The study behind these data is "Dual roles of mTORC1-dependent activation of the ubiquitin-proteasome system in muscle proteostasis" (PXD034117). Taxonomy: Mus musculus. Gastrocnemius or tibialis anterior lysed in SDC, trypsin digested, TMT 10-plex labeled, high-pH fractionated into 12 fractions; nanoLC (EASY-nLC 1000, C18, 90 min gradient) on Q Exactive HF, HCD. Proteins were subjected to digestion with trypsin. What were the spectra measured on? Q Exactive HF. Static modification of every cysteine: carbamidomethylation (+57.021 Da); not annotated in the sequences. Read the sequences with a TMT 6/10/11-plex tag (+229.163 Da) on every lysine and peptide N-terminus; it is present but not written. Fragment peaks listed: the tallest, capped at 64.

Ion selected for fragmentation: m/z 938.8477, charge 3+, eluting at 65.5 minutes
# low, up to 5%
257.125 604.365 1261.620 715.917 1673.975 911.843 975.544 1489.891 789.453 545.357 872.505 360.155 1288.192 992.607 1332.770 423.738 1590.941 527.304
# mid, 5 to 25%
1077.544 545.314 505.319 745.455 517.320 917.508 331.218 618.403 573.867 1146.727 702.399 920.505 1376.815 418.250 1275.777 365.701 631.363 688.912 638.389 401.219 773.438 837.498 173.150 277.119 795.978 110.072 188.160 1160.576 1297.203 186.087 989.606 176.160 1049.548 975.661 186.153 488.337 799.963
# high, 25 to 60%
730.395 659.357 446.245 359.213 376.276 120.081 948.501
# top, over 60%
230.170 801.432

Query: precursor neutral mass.
2813.521 Da. Working: subtract the proton mass 1.00728 from the m/z, then multiply by 3.

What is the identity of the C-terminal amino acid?
Lysine, symbol K.

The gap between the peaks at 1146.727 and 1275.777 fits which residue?
Gap: 129.050 | Match: glutamate (E) | Residue mass: 129.043

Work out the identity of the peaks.
- y1, 376.276
- y2, 505.319
- y3, 618.403
- y4, 975.661
- y4++, 488.337
- y5++, 545.357
- y6, 1146.727
- y6++, 573.867
- y7, 1275.777
- y7++, 638.389
- y8, 1376.815
- y8++, 688.912
- y9, 1489.891
- y9++, 745.455
- y10, 1590.941
- y10++, 795.978
- b1, 359.213
- b2, 446.245
- b3, 545.314
- b4, 659.357
- b5, 730.395
- b6, 801.432
- b7, 948.501
- b8, 1077.544
- b3-H2O, 527.304
- b9-CH4SO, 1160.576
- b10-CH4SO, 1261.620
- a1, 331.218
- a2, 418.250
- a3, 517.320
- a4, 631.363
- a5, 702.399
- a6, 773.438
- a7, 920.505
- a8, 1049.548
- parent-CH4SO+++, 917.508
- int NA, 186.087
- int NAA, 257.125
- int FE, 277.119
- immonium F, 120.081
- whole tag, 230.170

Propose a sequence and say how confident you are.
ESVNAAFEM[+15.9949]TLTEGNKLEK
Match confidence: very high, 99%

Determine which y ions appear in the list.
y1, y2, y3, y4, y5, y6, y7, y8, y9 and y10.

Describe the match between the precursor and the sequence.
The error is +4.4 ppm, given a calculated m/z of 938.8436.